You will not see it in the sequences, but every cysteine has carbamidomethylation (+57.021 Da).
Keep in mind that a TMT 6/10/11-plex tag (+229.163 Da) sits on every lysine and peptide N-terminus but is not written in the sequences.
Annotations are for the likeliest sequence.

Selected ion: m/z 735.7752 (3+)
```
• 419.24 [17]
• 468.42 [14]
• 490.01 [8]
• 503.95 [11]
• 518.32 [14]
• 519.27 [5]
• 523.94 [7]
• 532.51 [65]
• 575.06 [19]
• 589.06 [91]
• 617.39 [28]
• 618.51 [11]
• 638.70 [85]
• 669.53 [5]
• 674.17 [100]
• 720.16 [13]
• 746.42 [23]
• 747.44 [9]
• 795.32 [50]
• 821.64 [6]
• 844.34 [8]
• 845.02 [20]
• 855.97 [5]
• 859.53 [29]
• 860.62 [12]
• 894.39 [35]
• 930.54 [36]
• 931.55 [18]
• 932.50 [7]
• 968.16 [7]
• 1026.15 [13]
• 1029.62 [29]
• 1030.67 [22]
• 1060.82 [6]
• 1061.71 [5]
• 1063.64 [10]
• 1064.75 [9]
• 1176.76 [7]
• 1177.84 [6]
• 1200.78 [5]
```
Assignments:
ion	m/z
y3 +FPR	419.24
y4 +V	518.32
y5 +V	617.39
y6 +E	746.42
y7 +L	859.53
y8 +A	930.54
y9 +V	1029.62
b6	821.64
b7^2 +N	468.42
b8^2 +A	503.95
b9 +G	1063.64
b9^2	532.51
b10 +I	1176.76
b10^2	589.06
b11^2 +V	638.70
b12^2 +A	674.17
b14^2 +LE	795.32
b16^2 +VV	894.39
y4 13C	519.27
y5 13C	618.51
y6 13C	747.44
y7 13C	860.62
y8 13C	931.55
y9 13C	1030.67
b10 13C	1177.84
ID: ARPAPVNAGIVALEVVFPR (99%)
Monoisotopic mass: 2204.2996 Da
Precursor mass error: +1.9 ppm
Bonds covered: 11 of 18
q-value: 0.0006
Source protein: Narbonolide/10-deoxymethynolide synthase PikA1 (PAPYR_8948, A0ABQ8U9J5)
Taxon: Paratrimastix pyriformis
Neutral mass: 2204.304 Da
Order not shown by the fragments: A1-V6, F17-R19

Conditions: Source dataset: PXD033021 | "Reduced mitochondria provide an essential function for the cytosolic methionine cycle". Sample organism: Paratrimastix pyriformis. Experimental condition: material: cells; tmt channels: differential centrifugation subcellular fractions (LOPIT). The digestion used trypsin. Data were collected with CID fragmentation on Orbitrap Fusion. The fragment scans are low resolution (about ±0.5 m/z).